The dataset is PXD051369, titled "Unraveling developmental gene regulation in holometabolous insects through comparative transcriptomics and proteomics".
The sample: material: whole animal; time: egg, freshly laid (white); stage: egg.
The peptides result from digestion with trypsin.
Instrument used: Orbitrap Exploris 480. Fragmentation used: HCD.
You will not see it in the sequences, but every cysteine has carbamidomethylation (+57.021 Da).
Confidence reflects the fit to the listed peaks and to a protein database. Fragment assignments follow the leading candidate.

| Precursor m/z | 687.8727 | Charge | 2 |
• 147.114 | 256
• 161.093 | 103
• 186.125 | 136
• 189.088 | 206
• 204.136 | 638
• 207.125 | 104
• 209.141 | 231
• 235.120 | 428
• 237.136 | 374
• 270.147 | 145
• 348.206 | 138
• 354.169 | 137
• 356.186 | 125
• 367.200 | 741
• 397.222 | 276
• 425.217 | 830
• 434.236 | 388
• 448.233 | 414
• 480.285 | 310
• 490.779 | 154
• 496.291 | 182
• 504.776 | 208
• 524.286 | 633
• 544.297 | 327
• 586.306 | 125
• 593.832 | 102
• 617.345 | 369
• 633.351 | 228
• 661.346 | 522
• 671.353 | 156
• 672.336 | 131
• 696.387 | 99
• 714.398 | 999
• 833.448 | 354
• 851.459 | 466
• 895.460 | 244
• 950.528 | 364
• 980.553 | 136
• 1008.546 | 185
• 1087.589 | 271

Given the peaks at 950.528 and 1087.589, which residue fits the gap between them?
Subtraction gives 137.061, which matches the residue mass of histidine (H) (137.059).

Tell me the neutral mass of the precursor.
A neutral mass of 1373.731 Da follows from (m/z − 1.00728) × 2.

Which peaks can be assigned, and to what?
y1 at 147.114; y2 at 204.136; y3 at 367.200; y4 at 480.285; y5 at 617.345; y6 at 714.398; y7 at 851.459; y8 at 950.528; y9 at 1087.589; y9++ at 544.297; y10++ at 593.832; b2 at 189.088; b4 at 425.217; b5 at 524.286; b6 at 661.346; b8 at 895.460; b8++ at 448.233; b9 at 1008.546; b9++ at 504.776; b10++ at 586.306; y2-H2O at 186.125; b3-H2O at 270.147; a2 at 161.093; a4 at 397.222; a5 at 496.291; a6 at 633.351; a9 at 980.553; int(HP-CO) at 207.125; int(VH-CO) at 209.141; int(HP) at 235.120; int(VH) at 237.136; int(PHL) at 348.206

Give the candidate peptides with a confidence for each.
{"STVHVHPHLYGK": "confident"}

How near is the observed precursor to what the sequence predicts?
By calculation the m/z is 687.8675, which means an error of +7.6 ppm.

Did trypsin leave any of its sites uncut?
Missed sites: 0.

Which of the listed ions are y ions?
y1, y2, y3, y4, y5, y6, y7, y8, y9 and y10.

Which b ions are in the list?
b2, b4, b5, b6, b8, b9 and b10.